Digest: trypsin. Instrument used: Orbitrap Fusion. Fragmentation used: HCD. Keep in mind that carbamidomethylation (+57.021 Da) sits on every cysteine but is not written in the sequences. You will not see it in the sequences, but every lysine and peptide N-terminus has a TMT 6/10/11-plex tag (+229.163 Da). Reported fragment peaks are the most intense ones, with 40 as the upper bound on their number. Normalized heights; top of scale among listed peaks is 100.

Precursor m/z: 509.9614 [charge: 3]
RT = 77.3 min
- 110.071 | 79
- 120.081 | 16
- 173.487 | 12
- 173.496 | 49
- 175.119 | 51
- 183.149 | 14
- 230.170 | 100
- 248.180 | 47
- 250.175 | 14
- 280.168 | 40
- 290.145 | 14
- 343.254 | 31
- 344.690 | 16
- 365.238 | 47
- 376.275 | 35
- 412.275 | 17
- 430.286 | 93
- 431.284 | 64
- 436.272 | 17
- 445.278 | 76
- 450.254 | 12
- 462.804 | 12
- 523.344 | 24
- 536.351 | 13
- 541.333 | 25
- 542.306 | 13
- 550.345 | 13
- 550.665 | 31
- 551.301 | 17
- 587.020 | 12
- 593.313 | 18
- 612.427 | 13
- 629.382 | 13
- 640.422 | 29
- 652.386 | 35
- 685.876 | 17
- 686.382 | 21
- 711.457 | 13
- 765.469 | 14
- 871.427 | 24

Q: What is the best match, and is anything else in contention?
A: LSPLAEELRDR
Estimated probability: 99%

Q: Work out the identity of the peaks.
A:
175.119	y1+
290.145	y2+
280.168	y4++
344.690	y5++
593.313	y10++
343.254	b1+
430.286	b2+
640.422	b4+
711.457	b5+
542.306	y4-NH3+
871.427	y7-NH3+
412.275	b2-H2O+
612.427	a4+
230.170	whole tag

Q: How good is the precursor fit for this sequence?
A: The computed m/z is 509.9613; the error is therefore +0.3 ppm.

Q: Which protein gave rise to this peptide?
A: Apolipoprotein A-I (APOA1, P18648), residues 164 to 174; the same sequence is also encoded elsewhere (other genes: 3).